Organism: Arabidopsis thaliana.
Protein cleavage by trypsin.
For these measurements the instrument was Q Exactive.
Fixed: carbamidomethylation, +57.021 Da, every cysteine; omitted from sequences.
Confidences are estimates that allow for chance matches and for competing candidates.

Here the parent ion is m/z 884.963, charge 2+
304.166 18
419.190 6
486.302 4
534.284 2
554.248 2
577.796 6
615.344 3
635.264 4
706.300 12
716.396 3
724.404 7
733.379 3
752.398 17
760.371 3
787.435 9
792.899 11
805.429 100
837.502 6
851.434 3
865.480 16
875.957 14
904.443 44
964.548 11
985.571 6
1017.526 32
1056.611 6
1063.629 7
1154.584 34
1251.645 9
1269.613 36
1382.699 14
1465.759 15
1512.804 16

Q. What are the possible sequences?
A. LATTLDHIVVATDDER
Confidence: confident

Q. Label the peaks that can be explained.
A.
* 304.166 = y2
* 419.190 = y3
* 635.264 = y5
* 706.300 = y6
* 904.443 = y8
* 1017.526 = y9
* 1154.584 = y10
* 577.796 = y10^2+
* 1269.613 = y11
* 1382.699 = y12
* 792.899 = y14^2+
* 615.344 = b6
* 752.398 = b7
* 865.480 = b8
* 964.548 = b9
* 1063.629 = b10
* 1465.759 = b14
* 733.379 = b14^2+
* 724.404 = a7
* 875.957 = precursor-H2O^2+

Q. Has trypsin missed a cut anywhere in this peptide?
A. The peptide contains none.

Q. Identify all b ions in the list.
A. b6, b7, b8, b9, b10 and b14.